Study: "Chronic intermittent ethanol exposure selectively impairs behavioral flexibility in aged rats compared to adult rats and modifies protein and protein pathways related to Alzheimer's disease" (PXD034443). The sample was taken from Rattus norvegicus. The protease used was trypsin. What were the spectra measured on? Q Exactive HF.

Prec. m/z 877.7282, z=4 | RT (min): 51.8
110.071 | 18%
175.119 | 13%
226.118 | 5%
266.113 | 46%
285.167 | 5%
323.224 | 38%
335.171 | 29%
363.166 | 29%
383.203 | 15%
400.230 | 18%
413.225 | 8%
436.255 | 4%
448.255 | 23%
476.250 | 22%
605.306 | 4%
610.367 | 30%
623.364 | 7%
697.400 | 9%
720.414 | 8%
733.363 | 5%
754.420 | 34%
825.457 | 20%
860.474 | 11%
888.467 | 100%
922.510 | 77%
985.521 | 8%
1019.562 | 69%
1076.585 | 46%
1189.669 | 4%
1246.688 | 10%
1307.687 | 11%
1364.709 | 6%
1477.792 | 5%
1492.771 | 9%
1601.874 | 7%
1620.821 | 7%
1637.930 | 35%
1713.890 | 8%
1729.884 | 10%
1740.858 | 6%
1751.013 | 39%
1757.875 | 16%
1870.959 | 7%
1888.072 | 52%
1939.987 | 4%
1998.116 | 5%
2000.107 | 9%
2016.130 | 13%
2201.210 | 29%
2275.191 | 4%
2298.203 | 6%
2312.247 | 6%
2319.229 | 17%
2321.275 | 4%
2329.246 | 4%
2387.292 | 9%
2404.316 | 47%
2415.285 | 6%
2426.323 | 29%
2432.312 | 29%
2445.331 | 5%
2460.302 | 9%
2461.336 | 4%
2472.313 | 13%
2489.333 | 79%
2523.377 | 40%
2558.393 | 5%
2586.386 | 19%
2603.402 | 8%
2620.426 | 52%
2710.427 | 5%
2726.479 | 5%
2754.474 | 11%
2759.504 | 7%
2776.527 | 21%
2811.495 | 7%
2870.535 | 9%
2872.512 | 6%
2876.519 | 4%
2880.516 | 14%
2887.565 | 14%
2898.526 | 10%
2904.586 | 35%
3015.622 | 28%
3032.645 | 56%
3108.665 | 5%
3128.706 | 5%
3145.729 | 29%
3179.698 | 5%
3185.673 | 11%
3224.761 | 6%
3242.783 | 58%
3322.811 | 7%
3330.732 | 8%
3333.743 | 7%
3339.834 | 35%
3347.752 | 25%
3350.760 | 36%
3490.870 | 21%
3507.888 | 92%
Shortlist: no reliable match
Neutral mass: 3506.884 Da